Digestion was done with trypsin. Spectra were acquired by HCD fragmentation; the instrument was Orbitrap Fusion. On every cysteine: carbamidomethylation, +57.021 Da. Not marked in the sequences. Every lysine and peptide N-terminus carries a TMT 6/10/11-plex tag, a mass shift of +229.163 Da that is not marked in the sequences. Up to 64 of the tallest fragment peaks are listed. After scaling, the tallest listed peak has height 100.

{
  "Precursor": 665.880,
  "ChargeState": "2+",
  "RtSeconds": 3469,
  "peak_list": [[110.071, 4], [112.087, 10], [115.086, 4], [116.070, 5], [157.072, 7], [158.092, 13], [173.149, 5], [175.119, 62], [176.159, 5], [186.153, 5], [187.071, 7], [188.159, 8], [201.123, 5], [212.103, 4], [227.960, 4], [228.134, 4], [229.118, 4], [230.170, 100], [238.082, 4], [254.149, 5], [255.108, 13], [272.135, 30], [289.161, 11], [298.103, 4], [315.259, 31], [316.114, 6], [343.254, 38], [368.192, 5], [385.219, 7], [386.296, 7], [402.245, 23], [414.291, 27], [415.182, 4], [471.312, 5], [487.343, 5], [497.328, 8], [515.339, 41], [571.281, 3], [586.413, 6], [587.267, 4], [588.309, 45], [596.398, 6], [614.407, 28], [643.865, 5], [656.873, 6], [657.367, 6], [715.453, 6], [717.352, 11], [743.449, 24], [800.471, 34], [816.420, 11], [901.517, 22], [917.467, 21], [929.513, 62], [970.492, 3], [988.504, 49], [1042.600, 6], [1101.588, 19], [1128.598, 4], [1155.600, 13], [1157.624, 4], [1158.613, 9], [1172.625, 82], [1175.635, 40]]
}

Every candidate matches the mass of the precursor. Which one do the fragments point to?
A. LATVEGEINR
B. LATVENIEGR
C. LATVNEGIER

Option A.

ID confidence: 0.99
Annotated peaks:
  175.12 y1
  289.16 y2
  402.25 y3
  588.31 y5
  717.35 y6
  816.42 y7
  917.47 y8
  988.50 y9
  343.25 b1
  414.29 b2
  515.34 b3
  614.41 b4
  743.45 b5
  800.47 b6
  929.51 b7
  1042.60 b8
  158.09 y1-NH3
  272.14 y2-NH3
  385.22 y3-NH3
  571.28 y5-NH3
  970.49 y9-H2O
  497.33 b3-H2O
  596.40 b4-H2O
  315.26 a1
  386.30 a2
  487.34 a3
  586.41 a4
  715.45 a5
  901.52 a7
  656.87 parent-H2O 2+
  657.37 parent-NH3 2+
  187.07 int EG
  201.12 int TV
  228.13 int IN
  229.12 int VE
  298.10 int EGE-H2O
  316.11 int EGE
  415.18 int VEGE
  112.09 imm. R-NH3
  230.17 cleaved tag